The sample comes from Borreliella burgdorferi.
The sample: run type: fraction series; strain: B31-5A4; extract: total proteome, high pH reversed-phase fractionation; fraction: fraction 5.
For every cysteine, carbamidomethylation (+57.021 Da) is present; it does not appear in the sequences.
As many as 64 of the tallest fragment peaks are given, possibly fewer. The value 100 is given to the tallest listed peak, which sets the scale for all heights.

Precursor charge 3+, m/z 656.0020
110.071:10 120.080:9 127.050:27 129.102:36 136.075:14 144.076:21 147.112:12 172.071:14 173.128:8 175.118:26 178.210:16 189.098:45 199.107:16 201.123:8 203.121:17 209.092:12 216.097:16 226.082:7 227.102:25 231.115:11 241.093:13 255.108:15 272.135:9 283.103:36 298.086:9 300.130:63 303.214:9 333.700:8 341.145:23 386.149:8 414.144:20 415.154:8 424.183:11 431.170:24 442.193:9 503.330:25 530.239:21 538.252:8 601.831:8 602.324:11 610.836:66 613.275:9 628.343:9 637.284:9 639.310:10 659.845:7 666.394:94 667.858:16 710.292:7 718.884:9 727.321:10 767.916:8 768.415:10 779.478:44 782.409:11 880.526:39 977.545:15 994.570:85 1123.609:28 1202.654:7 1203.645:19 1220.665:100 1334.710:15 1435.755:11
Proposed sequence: (+42.01)-NQM(+15.99)VTNPENTIYSIKR, 90%
PTMs: acetylation on the N-terminus and oxidation on M3 | Explained intensity: 61% | Bond coverage: 12 of 15
Annotated peaks:
110.071 10 n/a
120.080 9 n/a
127.050 27 n/a
129.102 36 n/a
136.075 14 immonium Y
144.076 21 n/a
147.112 12 n/a
172.071 14 n/a
173.128 8 int. VT-CO
175.118 26 y1
178.210 16 n/a
189.098 45 n/a
199.107 16 int. PE-CO
201.123 8 int. VT
203.121 17 n/a
209.092 12 int. PE-H2O
216.097 16 int. TN
226.082 7 n/a
227.102 25 int. PE
231.115 11 n/a
241.093 13 n/a
255.108 15 n/a
272.135 9 n/a
283.103 36 n/a
298.086 9 n/a
300.130 63 n/a
303.214 9 y2
333.700 8 y5^2+
341.145 23 int. NPE
386.149 8 n/a
414.144 20 b3-H2O
415.154 8 b3-H2O isotope
424.183 11 n/a
431.170 24 n/a
442.193 9 int. TNPE
503.330 25 y4
530.239 21 n/a
538.252 8 n/a
601.831 8 y10-H2O^2+
602.324 11 y10-NH3^2+
610.836 66 y10^2+
613.275 9 n/a
628.343 9 n/a
637.284 9 n/a
639.310 10 n/a
659.845 7 n/a
666.394 94 y5
667.858 16 y11^2+
710.292 7 n/a
718.884 9 n/a
727.321 10 n/a
767.916 8 y13^2+
768.415 10 y13^2+ isotope
779.478 44 y6
782.409 11 n/a
880.526 39 y7
977.545 15 y8-NH3
994.570 85 y8
1123.609 28 y9
1202.654 7 y10-H2O
1203.645 19 y10-NH3
1220.665 100 y10
1334.710 15 y11
1435.755 11 y12